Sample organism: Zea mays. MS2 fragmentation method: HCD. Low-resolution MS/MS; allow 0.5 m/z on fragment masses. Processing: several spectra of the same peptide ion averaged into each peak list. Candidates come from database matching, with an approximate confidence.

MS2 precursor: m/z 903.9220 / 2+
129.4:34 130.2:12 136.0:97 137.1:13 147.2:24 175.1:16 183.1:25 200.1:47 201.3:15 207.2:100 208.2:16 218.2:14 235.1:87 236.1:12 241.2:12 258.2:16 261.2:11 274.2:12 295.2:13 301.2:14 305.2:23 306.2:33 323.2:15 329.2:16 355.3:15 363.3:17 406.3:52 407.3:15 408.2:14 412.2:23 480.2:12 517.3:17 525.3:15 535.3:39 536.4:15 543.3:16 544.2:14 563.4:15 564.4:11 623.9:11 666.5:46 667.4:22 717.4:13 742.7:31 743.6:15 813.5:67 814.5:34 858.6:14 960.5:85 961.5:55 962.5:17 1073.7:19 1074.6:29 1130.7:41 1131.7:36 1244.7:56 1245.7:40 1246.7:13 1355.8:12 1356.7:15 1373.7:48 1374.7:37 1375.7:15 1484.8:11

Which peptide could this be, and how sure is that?
AYAQENGLFFMETSAK
Confidence in the match: 0.99
Close rivals: none

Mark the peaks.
{"136.0": "immonium Y", "147.2": "y1", "200.1": "y2-H2O", "207.2": "a2", "218.2": "y2", "235.1": "b2", "305.2": "y3", "306.2": "b3", "406.3": "y4", "407.3": "y4 M+1", "517.3": "y5-H2O", "535.3": "y5", "536.4": "y5 M+1", "563.4": "b5", "666.5": "y6", "667.4": "y6 M+1", "717.4": "b7-NH3", "813.5": "y7", "814.5": "y7 M+1", "960.5": "y8", "961.5": "y8 M+1", "1073.7": "y9", "1130.7": "y10", "1131.7": "y10 M+1", "1244.7": "y11", "1245.7": "y11 M+1", "1356.7": "y12-NH3", "1373.7": "y12", "1374.7": "y12 M+1", "1484.8": "b13-H2O or y13-NH3"}

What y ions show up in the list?
y1, y2, y3, y4, y5, y6, y7, y8, y9, y10, y11 and y12.

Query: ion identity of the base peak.
The signal at m/z 207.2 corresponds to a2, namely the first 2 residues (AY), charge 1+, minus CO.

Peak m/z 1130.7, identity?
What appears at m/z 1130.7 is y10, namely the last 10 residues (GLFFMETSAK), charge 1+.